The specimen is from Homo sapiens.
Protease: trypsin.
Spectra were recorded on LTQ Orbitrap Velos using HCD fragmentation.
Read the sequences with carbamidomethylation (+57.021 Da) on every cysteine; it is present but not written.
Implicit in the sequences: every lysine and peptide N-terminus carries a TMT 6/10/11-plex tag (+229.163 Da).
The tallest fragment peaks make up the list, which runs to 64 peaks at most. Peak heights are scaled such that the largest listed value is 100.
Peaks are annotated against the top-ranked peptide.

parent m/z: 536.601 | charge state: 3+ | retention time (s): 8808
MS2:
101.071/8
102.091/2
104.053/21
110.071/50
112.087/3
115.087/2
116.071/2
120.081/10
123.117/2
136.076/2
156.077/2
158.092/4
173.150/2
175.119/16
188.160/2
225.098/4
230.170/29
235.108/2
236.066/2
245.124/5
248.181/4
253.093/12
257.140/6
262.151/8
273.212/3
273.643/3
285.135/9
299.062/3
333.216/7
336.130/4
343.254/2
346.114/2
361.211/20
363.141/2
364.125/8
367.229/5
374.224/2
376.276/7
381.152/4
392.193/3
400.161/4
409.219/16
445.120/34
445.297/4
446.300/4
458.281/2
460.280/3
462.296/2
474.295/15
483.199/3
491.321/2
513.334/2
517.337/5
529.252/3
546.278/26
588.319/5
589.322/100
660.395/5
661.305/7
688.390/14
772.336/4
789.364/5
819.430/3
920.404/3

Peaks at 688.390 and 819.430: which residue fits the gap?
A residue mass of 131.040, that of methionine (M), matches the observed gap of 131.040.

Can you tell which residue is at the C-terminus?
Arginine, i.e. R.

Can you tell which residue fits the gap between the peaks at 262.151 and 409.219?
Spacing 147.068 -> phenylalanine (F), residue mass 147.068.

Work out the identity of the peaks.
y_1 +R 175.119; y_2 +S 262.151; y_3 +F 409.219; y_4 +H 546.278; y_4^2 273.643; y_5 +D 661.305; y_6 +Q 789.364; y_7 +M 920.404; b_1 +M 361.211; b_2 +L 474.295; b_3 +D 589.322; b_4 +V 688.390; b_5 +M 819.430; y_1-NH3 158.092; y_2-NH3 245.124; y_3-NH3 392.193; y_4-NH3 529.252; y_6-NH3 772.336; a_1 333.216; a_2 446.300; a_4 660.395; int(DH-CO) 225.098; int(FS) 235.108; int(DH) 253.093; int(HF-CO) 257.140; int(HF) 285.135; int(QDH) 381.152; int(DHF) 400.161; imm Q 101.071; imm M 104.053; imm H 110.071; imm R-NH3 112.087; imm F 120.081; whole tag 230.170

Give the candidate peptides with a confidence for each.
MLDVMQDHFSR (confidence 99%)

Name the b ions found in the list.
b1, b2, b3, b4 and b5.

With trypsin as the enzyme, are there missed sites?
Zero.

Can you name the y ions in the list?
y1, y2, y3, y4, y5, y6 and y7.

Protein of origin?
Clusterin (CLU, P10909), residues 172 to 182.